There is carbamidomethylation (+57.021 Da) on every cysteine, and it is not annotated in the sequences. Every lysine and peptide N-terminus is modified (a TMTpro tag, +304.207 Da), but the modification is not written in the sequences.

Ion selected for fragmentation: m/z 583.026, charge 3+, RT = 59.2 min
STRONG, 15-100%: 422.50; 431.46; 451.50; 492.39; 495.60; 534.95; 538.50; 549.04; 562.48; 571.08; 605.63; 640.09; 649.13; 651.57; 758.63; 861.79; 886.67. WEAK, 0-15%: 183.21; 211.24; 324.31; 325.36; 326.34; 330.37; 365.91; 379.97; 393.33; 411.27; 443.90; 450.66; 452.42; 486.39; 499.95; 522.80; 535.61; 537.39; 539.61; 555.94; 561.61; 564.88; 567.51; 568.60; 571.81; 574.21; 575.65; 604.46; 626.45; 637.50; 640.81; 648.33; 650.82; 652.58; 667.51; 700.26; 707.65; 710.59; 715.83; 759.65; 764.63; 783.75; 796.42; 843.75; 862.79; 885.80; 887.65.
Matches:
- QEPVQPLLSK (confident, 99%)
Mods: only the fixed ones
Monoisotopic mass: 1746.0537 Da
Intensity explained: 78%
Bond coverage: 7 of 9
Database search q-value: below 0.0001
Organism: Homo sapiens
Residues the ladder does not order: Q1-E2, P3-V4
Peak annotations:
379.97 → b4^2
422.50 → y5-H2O^2
431.46 → y5^2
443.90 → b5^2
451.50 → y1
452.42 → y1 isotope
492.39 → b6^2
495.60 → y6^2
538.50 → y2
539.61 → y2 isotope
549.04 → b7^2
562.48 → b2
605.63 → b8^2
640.09 → b9-H2O^2
649.13 → b9^2
651.57 → y3
652.58 → y3 isotope
758.63 → b4
759.65 → b4 isotope
764.63 → y4
843.75 → y5-H2O
861.79 → y5
862.79 → y5 isotope
886.67 → b5
887.65 → b5 isotope

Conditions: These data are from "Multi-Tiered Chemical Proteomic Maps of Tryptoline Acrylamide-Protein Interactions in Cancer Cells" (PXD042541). The sample was prepared from Homo sapiens. Proteolysis was carried out with trypsin. Fragmentation method: CID. Fragment masses are of low resolution, good to about 0.5 m/z.